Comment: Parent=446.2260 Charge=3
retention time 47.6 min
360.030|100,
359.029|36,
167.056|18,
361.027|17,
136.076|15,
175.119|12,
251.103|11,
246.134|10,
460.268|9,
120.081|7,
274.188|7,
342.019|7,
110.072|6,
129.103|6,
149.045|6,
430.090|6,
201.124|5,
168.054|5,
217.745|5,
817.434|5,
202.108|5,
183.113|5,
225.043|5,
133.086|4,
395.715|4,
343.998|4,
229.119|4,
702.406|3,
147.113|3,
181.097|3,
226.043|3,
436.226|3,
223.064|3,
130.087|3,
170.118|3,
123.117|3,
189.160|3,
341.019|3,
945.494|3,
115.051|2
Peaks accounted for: y1 +R at 175.119, y2 +V at 274.188, y3 +W at 460.268, y4 +K[GG] at 702.406, y5 +D at 817.434, y6 +Q at 945.494, b2 +LD at 229.119, a2 at 201.124, immonium Y at 136.076
What it could be:
1. LDYQDK[GG]WVR (0.99)
Modified residues: a diglycine remnant of ubiquitin on K6
Calculated monoisotopic mass: 1335.6571 Da
Mass error: -0.7 ppm
Backbone bonds with an ion: 7 of 8
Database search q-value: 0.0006
From protein: Lysosomal alpha-mannosidase (MAN2B1, O00754)
Organism: Homo sapiens
Order taken from the database: L1-D2

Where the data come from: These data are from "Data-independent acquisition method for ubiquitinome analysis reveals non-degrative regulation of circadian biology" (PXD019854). Species: Homo sapiens. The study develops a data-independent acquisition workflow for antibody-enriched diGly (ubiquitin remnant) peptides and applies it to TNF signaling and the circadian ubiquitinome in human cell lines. The sample: strain: U2OS; material: cells; treatment: MG132 (proteasome inhibitor); dose: 10 µM; time: 4 h; medium: DMEM with 10% fetal bovine serum; extract: diGly (K-ε-GG) antibody enrichment; fraction: pool P1. The digestion used trypsin. Precursors were fragmented using HCD; instrument: Q Exactive.